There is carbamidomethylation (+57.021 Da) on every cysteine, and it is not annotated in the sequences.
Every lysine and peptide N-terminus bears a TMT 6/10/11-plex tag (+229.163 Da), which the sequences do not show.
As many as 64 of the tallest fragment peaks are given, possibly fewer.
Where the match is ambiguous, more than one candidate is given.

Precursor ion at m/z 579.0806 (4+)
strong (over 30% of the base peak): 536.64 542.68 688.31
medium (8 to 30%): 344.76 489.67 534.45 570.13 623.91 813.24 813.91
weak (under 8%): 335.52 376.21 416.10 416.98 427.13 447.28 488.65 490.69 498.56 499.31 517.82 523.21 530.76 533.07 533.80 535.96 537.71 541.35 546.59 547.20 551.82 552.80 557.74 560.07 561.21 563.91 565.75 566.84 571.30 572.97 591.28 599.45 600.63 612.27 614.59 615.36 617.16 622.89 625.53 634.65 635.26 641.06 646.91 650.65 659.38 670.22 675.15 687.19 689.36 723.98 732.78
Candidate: SSTAVSSFANSKPGSAK
Confidence: 99%
Molecular formula: C92[13C]12H172N23[15N]3O32
Calculated mass: 2312.2945 Da
Bond coverage: 3 of 16
Neutral mass: 2312.293 Da
Order not shown by the fragments: S1-F8, N10-K12, P13-K17
Peak labels:
y5: 688.31
y5 2+: 344.76
b9 2+ or y3: 534.45
b12 2+: 813.24
b8-H2O 2+: 489.67
y8 2+: 623.91
y5 isotope: 689.36
y9 2+: 659.38

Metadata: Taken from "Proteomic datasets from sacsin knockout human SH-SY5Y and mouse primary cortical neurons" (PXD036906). Sample origin: Mus musculus. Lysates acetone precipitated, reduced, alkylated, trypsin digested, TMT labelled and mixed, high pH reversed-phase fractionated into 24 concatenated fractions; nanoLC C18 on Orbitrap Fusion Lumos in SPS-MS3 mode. The protease here was trypsin. Fragmentation used: CID. Fragment masses are of low resolution, good to about 0.5 m/z.